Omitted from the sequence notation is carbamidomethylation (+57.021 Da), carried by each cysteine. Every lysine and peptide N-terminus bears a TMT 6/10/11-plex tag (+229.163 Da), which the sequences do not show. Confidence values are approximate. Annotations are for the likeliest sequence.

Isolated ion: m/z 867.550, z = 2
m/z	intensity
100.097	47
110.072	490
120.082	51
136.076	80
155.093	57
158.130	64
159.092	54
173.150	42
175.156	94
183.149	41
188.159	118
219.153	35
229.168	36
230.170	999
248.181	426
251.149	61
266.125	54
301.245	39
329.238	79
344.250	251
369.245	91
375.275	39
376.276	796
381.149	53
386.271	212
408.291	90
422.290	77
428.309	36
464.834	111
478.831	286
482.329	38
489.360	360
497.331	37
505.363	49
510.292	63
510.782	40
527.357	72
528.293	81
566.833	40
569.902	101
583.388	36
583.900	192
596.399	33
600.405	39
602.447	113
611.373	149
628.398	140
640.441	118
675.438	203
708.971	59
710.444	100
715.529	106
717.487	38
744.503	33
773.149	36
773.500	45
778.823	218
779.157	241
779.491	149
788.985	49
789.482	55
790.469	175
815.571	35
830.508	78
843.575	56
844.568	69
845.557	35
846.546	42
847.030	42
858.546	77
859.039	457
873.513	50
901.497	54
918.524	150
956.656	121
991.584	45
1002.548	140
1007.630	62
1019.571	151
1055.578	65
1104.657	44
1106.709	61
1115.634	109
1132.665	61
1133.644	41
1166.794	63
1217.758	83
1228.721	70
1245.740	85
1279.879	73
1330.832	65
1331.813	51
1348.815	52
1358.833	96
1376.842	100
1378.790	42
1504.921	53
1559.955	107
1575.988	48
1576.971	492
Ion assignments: 376.28 is y1, 489.36 is y2, 602.45 is y3, 715.53 is y4, 844.57 is y5, 1007.63 is y6, 1106.71 is y7, 1348.82 is y9, 386.27 is b1, 628.40 is b3, 1019.57 is b6, 510.29 is b6++, 1132.67 is b7, 566.83 is b7++, 1245.74 is b8, 1358.83 is b9, 1330.83 is y9-H2O, 1331.81 is y9-NH3, 482.33 is b2-NH3, 611.37 is b3-NH3, 710.44 is b4-NH3, 873.51 is b5-NH3, 1002.55 is b6-NH3, 1115.63 is b7-NH3, 1228.72 is b8-NH3, 600.41 is a3, 991.58 is a6, 1104.66 is a7, 858.55 is parent-H2O++, 859.04 is parent-NH3++, 136.08 is imm Y, 230.17 is intact tag
ID: RLEVYELLLK
Estimated probability: 0.99
Not ruled out: -
Mods: only the fixed ones
Formula: C76[13C]8H142N16[15N]2O20
Share of listed intensity explained: 43%
Cleavages seen: 8 of 9
Protein: Inter-alpha-trypsin inhibitor heavy chain 4 (ITIH4, A0ABI7XZM6)
Protein positions: 208-217
Species: Felis catus
Measured neutral mass: 1733.085 Da
Stretches of unproven order: L2-E3

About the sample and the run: The sample comes from Felis catus. Recorded for this sample: material: serum. The peptides result from digestion with trypsin. Analysis was carried out on Q Exactive.